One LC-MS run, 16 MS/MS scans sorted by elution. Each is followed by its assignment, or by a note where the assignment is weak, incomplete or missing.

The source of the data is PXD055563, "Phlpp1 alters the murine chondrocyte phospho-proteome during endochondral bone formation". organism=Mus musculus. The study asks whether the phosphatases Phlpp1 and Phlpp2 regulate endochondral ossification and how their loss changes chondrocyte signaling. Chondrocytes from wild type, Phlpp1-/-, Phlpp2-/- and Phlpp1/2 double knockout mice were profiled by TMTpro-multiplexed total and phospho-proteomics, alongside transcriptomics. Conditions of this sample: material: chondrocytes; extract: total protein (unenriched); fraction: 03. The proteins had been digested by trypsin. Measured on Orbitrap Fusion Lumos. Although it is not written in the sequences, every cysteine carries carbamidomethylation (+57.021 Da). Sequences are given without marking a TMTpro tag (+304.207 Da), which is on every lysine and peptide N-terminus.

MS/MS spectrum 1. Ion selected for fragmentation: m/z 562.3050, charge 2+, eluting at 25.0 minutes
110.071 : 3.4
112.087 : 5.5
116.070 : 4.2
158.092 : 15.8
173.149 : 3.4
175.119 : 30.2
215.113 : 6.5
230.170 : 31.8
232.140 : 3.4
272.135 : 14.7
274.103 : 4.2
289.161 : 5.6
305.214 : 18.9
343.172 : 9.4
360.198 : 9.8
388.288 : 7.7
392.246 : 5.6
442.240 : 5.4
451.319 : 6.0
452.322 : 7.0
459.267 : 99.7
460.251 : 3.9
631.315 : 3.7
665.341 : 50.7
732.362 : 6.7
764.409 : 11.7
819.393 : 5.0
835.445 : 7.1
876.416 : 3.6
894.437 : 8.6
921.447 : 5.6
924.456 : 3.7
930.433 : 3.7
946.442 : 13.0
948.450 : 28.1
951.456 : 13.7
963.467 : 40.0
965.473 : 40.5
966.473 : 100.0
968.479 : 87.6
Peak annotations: 175.119 y1 +R, 232.140 y2 +G, 289.161 y3 +G, 360.198 y4 +A, 732.362 y8, 392.246 b1 +S, 764.409 b5, 835.445 b6 +A, 158.092 y1-NH3, 215.113 y2-NH3, 272.135 y3-NH3, 343.172 y4-NH3, 112.087 R-NH3 immonium, 305.214 whole tag
Candidate sequences:
* SLGSDAGGR | high
Modified residues: only the fixed ones | Elemental formula: C39[13C]7H79N13[15N]2O17 | Monoisotopic mass: 1122.5954 Da | Matched intensity: 21% | Bonds covered: 5 of 8 | From protein: Bcl2-associated agonist of cell death (Bad, Q61337) | Measured neutral mass: 1122.595 Da | Residues the ladder does not order: L2-D5

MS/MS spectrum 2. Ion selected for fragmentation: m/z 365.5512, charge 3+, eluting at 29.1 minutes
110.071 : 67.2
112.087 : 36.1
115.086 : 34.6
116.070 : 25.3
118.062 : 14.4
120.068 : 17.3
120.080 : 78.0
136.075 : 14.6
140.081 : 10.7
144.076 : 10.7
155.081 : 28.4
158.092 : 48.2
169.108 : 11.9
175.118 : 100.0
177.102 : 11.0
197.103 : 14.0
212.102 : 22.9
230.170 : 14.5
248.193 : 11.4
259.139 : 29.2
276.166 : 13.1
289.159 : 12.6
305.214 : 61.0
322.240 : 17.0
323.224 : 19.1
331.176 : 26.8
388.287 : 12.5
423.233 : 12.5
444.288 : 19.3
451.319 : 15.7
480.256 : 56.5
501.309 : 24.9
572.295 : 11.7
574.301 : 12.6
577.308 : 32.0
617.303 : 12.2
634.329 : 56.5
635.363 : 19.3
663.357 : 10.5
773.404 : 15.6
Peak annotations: 175.118 y1 +R, 276.166 y2 +T, 423.233 y3 +F, 480.256 y4 +G, 577.308 y5 +P, 289.159 y5^2, 634.329 y6 +G, 158.092 y1-NH3, 259.139 y2-NH3, 617.303 y6-NH3, 501.309 b2-NH3, 155.081 internal-GP, 212.102 internal-GPG, 112.087 R-NH3 immonium, 120.080 F immonium, 305.214 whole tag
Candidate sequences:
* RGPGFTR | very high
Modified residues: only the fixed ones | Elemental formula: C42[13C]7H80N14[15N]2O12 | Monoisotopic mass: 1093.6317 Da | Matched intensity: 59% | Bonds covered: 6 of 6 | From protein: Prostaglandin G/H synthase 2 (Ptgs2, Q05769) | Measured neutral mass: 1093.632 Da | Residues the ladder does not order: none

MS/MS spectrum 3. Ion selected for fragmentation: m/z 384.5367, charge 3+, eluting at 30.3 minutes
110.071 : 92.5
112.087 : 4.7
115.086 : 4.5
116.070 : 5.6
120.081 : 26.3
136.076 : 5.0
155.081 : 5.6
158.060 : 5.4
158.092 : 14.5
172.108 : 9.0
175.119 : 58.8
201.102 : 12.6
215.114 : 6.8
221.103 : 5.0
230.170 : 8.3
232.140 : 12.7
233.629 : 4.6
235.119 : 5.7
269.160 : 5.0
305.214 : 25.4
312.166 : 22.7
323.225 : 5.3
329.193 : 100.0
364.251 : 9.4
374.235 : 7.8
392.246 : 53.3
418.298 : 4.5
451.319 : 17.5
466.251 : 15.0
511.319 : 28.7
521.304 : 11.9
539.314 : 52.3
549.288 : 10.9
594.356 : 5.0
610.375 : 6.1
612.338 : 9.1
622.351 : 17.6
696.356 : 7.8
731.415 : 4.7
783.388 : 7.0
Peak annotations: 175.119 y1 +R, 232.140 y2 +G, 329.193 y3 +P, 466.251 y4 +H, 233.629 y4^2, 158.092 y1-NH3, 215.114 y2-NH3, 312.166 y3-NH3, 155.081 internal-PG, 235.119 internal-HP, 110.071 H immonium, 112.087 R-NH3 immonium, 136.076 Y immonium, 305.214 whole tag
Candidate sequences:
* MSYHPGR | moderate
* SMYHPGR | very low
Measured neutral mass: 1150.588 Da

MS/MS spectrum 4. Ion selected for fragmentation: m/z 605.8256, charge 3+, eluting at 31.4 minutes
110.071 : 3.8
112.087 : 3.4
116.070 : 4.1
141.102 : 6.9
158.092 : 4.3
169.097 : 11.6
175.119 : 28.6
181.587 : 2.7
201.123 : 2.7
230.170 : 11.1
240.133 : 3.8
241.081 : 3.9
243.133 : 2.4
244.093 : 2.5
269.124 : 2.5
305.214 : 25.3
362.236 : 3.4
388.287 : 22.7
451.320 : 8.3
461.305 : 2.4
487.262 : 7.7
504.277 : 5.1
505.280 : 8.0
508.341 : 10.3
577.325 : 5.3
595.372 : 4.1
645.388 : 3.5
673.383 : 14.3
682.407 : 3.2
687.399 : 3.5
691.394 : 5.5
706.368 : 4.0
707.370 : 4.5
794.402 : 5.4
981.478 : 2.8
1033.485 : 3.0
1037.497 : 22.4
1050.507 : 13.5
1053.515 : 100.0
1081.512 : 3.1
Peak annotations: -
Candidate sequences: unassigned
Measured neutral mass: 1814.455 Da

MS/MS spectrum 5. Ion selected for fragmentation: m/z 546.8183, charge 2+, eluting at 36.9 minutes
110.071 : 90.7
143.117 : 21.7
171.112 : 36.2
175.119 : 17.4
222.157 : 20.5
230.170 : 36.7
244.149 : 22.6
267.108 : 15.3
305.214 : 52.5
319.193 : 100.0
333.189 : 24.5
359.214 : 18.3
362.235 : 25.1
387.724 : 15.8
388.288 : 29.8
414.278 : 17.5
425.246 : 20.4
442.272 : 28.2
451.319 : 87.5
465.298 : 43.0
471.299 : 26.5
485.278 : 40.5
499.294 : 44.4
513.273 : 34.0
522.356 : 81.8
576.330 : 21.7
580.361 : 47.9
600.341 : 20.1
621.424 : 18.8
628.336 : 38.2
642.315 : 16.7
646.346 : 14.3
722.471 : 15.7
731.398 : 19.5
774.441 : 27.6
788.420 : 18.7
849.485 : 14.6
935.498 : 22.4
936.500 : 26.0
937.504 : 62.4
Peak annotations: -
Candidate sequences: no peptide assigned
Measured neutral mass: 1091.622 Da

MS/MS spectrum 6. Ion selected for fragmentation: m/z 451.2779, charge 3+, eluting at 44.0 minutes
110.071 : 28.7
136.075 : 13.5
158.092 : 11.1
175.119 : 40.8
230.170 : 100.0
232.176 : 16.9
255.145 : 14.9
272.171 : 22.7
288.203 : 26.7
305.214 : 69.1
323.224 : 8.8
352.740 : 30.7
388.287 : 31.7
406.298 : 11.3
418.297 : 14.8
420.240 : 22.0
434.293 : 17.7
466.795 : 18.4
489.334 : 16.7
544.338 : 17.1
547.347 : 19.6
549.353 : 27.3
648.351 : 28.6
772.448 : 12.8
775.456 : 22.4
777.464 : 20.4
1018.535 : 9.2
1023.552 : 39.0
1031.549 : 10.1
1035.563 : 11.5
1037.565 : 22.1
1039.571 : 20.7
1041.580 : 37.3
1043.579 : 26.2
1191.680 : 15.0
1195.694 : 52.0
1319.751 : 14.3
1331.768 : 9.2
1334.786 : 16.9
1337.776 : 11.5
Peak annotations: -
Candidate sequences: no reliable match
Measured neutral mass: 1350.812 Da

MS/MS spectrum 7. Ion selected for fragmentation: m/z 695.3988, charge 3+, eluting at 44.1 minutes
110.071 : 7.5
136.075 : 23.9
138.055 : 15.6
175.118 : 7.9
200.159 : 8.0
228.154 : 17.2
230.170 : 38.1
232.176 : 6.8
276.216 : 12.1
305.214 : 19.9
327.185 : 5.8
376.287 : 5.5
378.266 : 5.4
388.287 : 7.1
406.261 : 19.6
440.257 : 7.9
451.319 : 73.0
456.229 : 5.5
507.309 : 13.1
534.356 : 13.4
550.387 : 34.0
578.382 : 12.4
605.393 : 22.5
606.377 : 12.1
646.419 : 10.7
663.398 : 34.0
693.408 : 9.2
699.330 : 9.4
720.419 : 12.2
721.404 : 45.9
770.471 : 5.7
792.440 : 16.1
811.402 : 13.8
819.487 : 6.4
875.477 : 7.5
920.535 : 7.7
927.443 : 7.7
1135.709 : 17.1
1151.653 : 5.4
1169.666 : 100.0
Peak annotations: -
Candidate sequences: none found
Measured neutral mass: 2083.175 Da

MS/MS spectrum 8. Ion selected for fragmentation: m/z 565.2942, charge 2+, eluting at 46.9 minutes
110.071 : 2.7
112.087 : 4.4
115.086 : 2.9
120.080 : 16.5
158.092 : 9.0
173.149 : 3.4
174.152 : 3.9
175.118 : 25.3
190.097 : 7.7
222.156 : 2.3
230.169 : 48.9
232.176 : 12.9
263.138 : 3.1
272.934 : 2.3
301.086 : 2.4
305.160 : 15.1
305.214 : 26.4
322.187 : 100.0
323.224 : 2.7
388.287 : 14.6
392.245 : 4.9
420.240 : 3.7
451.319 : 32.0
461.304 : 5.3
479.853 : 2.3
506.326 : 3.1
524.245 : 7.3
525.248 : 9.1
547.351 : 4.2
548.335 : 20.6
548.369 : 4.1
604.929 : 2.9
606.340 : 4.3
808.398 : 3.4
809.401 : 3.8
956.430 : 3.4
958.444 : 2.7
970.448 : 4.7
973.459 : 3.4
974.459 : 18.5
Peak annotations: 175.118 y1 +R, 322.187 y2 +F, 524.245 y4 +SD, 392.245 b1 +S, 606.340 b3 +VD, 808.398 b5 +SD, 158.092 y1-NH3, 305.160 y2-NH3, 112.087 R-NH3 immonium, 120.080 F immonium, 305.214 whole tag
Candidate sequences:
* SVDSDFR | very low
Measured neutral mass: 1128.574 Da

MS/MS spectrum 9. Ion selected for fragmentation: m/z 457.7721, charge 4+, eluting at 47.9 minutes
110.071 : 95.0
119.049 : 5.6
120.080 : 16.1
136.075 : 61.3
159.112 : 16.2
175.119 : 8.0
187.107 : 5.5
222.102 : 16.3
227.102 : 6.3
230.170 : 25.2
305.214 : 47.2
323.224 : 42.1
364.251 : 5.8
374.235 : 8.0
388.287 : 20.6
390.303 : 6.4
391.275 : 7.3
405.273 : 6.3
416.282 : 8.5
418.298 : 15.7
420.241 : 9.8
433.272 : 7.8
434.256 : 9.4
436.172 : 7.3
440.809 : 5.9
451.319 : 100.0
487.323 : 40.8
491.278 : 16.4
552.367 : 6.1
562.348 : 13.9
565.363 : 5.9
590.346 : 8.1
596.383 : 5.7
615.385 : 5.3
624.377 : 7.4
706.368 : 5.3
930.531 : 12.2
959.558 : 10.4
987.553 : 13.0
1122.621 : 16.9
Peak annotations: -
Candidate sequences: none found
Measured neutral mass: 1827.059 Da

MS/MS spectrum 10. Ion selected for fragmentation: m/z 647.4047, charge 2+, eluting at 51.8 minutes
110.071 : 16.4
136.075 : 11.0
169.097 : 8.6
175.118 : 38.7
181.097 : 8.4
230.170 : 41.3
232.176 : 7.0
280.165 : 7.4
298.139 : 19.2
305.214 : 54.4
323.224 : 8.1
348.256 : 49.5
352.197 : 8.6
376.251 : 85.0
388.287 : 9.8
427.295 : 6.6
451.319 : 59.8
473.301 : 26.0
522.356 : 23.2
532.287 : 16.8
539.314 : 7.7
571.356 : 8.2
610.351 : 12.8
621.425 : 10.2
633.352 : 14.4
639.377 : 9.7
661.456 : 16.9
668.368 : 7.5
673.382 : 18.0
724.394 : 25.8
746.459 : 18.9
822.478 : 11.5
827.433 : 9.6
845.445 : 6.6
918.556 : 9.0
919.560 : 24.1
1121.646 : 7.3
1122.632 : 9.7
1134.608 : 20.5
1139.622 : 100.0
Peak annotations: 451.319 y1 +K, 522.356 y2 +A, 621.425 y3 +V, 918.556 y6 +PAE, 376.251 b1 +A, 473.301 b2 +P, 673.382 b4 +AE, 348.256 a1, 298.139 internal-PAE, 305.214 whole tag
Candidate sequences:
* APAEVAK | low
Measured neutral mass: 1292.795 Da

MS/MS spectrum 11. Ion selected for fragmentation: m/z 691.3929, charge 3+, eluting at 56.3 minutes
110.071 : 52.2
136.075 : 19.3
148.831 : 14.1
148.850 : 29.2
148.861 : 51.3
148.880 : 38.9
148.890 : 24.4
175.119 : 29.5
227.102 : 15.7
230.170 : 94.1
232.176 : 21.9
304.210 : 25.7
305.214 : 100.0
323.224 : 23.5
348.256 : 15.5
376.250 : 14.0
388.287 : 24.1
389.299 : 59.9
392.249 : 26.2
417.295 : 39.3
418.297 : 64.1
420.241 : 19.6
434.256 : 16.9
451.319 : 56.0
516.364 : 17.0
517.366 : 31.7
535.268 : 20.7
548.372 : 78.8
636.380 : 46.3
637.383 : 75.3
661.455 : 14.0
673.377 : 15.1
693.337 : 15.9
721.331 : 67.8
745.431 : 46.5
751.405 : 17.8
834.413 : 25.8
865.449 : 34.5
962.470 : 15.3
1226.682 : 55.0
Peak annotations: -
Candidate sequences: no reliable match
Measured neutral mass: 2071.157 Da

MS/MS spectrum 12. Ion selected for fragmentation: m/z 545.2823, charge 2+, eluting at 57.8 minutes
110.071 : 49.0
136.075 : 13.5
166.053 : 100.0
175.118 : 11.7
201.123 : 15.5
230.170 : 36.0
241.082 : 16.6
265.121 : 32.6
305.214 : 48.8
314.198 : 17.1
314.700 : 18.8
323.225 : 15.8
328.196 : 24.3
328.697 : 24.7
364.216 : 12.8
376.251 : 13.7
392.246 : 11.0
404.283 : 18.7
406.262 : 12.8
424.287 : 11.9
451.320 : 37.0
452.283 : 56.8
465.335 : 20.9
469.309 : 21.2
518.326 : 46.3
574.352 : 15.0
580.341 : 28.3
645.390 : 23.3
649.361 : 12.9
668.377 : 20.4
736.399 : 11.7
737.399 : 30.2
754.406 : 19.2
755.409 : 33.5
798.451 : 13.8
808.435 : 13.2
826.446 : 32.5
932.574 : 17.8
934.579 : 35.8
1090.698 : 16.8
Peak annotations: -
Candidate sequences: none found
Measured neutral mass: 1088.550 Da

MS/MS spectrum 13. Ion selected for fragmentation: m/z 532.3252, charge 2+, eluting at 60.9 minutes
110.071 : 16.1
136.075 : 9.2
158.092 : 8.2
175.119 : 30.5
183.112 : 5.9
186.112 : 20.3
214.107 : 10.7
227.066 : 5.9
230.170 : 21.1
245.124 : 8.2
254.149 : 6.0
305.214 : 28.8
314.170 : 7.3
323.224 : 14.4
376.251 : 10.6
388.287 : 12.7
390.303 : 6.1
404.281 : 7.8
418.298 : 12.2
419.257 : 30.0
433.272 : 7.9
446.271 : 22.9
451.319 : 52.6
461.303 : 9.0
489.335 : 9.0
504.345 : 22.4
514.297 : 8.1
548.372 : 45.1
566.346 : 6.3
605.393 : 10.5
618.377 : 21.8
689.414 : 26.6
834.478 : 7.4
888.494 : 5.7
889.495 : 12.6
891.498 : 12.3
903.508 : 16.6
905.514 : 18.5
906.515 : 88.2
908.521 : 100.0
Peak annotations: 175.119 y1 +R, 446.271 y4 +AIS, 376.251 b1 +A, 489.335 b2 +L, 618.377 b3 +E, 689.414 b4 +A, 158.092 y1-NH3, 245.124 y2-NH3, 305.214 whole tag
Candidate sequences:
* ALEAISR | moderate
Measured neutral mass: 1062.636 Da

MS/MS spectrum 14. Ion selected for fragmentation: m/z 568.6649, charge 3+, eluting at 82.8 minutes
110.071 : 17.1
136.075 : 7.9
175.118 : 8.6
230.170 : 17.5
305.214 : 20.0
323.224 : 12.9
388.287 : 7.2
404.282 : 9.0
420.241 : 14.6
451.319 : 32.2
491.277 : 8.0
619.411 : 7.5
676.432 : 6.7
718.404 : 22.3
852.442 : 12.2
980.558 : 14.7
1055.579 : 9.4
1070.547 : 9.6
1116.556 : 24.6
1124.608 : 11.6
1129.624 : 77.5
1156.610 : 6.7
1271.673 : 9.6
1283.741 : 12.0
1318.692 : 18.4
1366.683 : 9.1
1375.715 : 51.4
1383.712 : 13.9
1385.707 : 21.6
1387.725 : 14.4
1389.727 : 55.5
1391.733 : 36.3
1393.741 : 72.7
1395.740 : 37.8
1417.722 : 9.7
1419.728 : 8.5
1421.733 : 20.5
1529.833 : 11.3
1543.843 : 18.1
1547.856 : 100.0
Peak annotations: -
Candidate sequences: unidentified
Measured neutral mass: 1702.973 Da

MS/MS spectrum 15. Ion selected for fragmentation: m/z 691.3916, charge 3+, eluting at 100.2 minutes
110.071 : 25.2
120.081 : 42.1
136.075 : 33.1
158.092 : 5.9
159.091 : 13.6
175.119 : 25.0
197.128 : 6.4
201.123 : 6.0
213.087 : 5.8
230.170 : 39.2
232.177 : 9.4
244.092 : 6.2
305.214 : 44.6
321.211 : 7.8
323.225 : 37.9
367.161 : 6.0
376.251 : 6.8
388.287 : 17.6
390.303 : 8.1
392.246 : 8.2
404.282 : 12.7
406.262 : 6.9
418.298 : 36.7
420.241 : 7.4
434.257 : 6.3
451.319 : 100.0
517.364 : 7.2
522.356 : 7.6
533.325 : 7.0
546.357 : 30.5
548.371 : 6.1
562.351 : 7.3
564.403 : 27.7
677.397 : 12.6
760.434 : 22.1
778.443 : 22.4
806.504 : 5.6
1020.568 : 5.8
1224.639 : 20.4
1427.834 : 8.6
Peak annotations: -
Candidate sequences: not identified
Measured neutral mass: 2071.153 Da

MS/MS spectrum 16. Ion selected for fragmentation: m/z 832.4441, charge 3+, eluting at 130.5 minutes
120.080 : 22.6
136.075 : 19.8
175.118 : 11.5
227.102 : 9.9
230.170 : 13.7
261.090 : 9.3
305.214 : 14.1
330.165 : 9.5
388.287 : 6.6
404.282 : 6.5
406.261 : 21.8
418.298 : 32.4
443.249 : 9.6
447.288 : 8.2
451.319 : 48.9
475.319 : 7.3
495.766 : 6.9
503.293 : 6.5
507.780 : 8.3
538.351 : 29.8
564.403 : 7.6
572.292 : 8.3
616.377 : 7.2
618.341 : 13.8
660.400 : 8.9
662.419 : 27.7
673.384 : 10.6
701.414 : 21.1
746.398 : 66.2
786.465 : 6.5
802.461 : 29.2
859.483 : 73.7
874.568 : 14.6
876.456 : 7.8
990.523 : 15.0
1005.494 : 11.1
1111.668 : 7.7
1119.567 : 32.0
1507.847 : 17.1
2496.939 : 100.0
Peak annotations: -
Candidate sequences: no confident match
Measured neutral mass: 2494.310 Da